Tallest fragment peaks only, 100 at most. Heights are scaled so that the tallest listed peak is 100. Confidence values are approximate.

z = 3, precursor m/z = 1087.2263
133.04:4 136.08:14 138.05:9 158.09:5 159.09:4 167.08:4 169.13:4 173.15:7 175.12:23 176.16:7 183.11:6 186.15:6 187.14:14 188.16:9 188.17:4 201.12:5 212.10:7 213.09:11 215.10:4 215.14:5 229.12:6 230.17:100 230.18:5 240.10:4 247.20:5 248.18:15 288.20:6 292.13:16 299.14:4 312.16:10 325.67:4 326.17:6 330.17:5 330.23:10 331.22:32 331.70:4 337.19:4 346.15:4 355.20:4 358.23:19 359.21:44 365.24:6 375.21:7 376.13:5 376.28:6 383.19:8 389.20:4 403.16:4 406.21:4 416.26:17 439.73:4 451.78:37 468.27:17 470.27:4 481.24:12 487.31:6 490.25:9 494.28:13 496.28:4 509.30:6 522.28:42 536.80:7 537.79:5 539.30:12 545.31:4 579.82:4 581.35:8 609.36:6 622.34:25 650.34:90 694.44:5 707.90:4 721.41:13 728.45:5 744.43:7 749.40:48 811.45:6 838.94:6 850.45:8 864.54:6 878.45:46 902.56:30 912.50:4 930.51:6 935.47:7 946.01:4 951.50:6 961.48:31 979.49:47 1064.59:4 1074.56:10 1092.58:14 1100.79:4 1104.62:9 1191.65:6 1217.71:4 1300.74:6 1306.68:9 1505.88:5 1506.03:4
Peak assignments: Imm-C(cam) 133.04; Imm-Y 136.08; y1-NH3 158.09; y1 175.12; internal LS-H2O 183.11; internal TI-CO 187.14; internal LS 201.12; internal VD 215.10; internal TI 215.14; internal VE 229.12; tag ion 230.17; y2 288.20; internal YQ 292.13; internal VET-H2O 312.16; internal VET 330.17; a1 331.22; b1 359.21; internal C(cam)TN 376.13; y3 416.26; y5²⁺ 451.78; internal K(tmt)E 487.31; a2 494.28; y6²⁺ 509.30; b2 522.28; y4 545.31; y8²⁺ 609.36; a3 622.34; b3 650.34; a4 721.41; internal K(tmt)EQL 728.45; b4 749.40; a5 850.45; b5 878.45; y5 902.56; a6 951.50; b6-H2O 961.48; b6 979.49; a7 1064.59; b7-H2O 1074.56; b7 1092.58; y7 1104.62; b8 1191.65; y8 1217.71; y9-CH4SO 1300.74; b9 1306.68
ID: (tmt)-EYQVETIVDTLC(cam)TNM(ox)LSDK(tmt)EQLR
P(correct): 99%
Other candidates: none close
Mods: a TMT 6/10/11-plex tag on the N-terminus, carbamidomethylation on C12, oxidation on M15 and a TMT 6/10/11-plex tag on K19
Elemental formula: C133[13C]8H233N33[15N]2O48S2
Calculated monoisotopic mass: 3258.6518 Da
Precursor error: +1.6 ppm
Explained intensity: 71%
Bond coverage: 17 of 22
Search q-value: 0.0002
Protein: Cullin-associated NEDD8-dissociated protein 1 (Cand1, P97536)
Position in protein: 81-103
Protein's organism: Rattus norvegicus
Observed mass: 3258.657 Da
Residues whose order the peaks leave open: T10-M15

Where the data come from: Sample organism: Rattus norvegicus. Sample details: material: whole brain. Enzyme: trypsin. The instrument was Orbitrap Fusion, and the fragmentation method was HCD.